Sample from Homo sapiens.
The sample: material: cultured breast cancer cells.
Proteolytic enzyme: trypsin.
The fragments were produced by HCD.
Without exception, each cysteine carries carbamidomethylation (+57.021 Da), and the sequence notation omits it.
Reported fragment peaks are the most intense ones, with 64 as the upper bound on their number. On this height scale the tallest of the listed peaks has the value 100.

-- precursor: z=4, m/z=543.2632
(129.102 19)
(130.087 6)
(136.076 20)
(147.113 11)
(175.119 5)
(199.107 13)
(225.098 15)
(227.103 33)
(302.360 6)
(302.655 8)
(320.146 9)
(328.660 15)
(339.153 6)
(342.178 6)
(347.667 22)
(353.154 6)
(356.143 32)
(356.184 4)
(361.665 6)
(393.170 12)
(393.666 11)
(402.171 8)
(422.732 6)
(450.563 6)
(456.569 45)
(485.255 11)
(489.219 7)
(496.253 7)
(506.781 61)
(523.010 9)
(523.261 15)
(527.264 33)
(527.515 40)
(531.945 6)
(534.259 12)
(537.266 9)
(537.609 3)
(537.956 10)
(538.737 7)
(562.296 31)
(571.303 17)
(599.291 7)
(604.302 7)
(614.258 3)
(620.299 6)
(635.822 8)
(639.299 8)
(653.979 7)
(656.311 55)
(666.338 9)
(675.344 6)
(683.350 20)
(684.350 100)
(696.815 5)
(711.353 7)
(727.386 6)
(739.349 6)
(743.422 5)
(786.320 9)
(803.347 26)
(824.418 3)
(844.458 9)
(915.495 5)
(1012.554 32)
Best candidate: ARQENGM(ox)PEEPATTARGGPGK - 99%
Molecular formula: C87H144N30O33S
Intensity explained: 69%
Cleavages seen: 10 of 20
Protein: Serine/threonine-protein kinase PAK 4 (PAK4, O96013)
Position in protein: 111-131
Taxon: Homo sapiens
Measured neutral mass: 2169.024 Da
Fragment ions:
y1-H2O	129.10
y1-NH3	130.09
y1	147.11
int. PE-CO	199.11
int. PE	227.10
b6-NH3 2+	320.15
b6 2+	328.66
int. PEE	356.14
b7-H2O 2+	393.17
b7-NH3 2+	393.67
y9 2+	422.73
y14 3+	456.57
y11 2+	506.78
prec-CH4SO 4+	527.26
prec-CH4SO 4+ M+1	527.52
y12-H2O 2+	562.30
y12 2+	571.30
b5	599.29
y13 2+	635.82
b6	656.31
y14-H2O 2+	675.34
y14 2+	684.35
b7-CH4SO	739.35
y8	743.42
b7-NH3	786.32
b7	803.35
y9	844.46
y10	915.50
y11	1012.55